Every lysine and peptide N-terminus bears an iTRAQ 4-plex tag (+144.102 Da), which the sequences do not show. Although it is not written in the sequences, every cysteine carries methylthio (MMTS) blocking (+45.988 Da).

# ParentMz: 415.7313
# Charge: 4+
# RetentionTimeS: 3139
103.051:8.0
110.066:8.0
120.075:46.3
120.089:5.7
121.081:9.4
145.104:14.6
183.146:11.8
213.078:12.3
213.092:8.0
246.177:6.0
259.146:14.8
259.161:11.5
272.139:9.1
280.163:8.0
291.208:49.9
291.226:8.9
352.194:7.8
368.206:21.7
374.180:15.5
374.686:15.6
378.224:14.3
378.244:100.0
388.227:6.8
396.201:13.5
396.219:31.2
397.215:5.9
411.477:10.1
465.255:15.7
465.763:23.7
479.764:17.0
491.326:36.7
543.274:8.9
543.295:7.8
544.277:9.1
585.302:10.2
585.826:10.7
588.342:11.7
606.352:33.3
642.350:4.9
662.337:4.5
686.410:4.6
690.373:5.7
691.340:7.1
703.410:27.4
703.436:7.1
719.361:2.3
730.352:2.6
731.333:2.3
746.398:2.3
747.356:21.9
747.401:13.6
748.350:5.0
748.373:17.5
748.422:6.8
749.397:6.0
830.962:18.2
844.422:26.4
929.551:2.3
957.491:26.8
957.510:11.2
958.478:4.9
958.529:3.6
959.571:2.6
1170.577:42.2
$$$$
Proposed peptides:
#1 NHFFGPIPDLSK [99%]
Precursor error: -3.8 ppm | Intensity explained: 46% | Cleavages seen: 10 of 11 | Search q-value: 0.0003 | Measured neutral mass: 1658.896 Da | Order not fixed by the main ion series: F4-G5
Peaks accounted for: 291.208: y1; 378.244: y2; 491.326: y3; 606.352: y4; 703.410: y5; 280.163: y9(4+); 259.146: b1; 396.201: b2; 543.274: b3; 272.139: b3(2+); 747.356: b5; 374.180: b5(2+); 844.422: b6; 957.510: b7; 585.302: b9(2+); 588.342: y4-H2O; 730.352: b5-NH3; 368.206: a2; 411.477: prec-NH3(4+)

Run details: Material from Arabidopsis thaliana was analysed. Sample details: material: root; fraction: SCX fraction 48. Protease: trypsin. Acquired on TripleTOF 5600.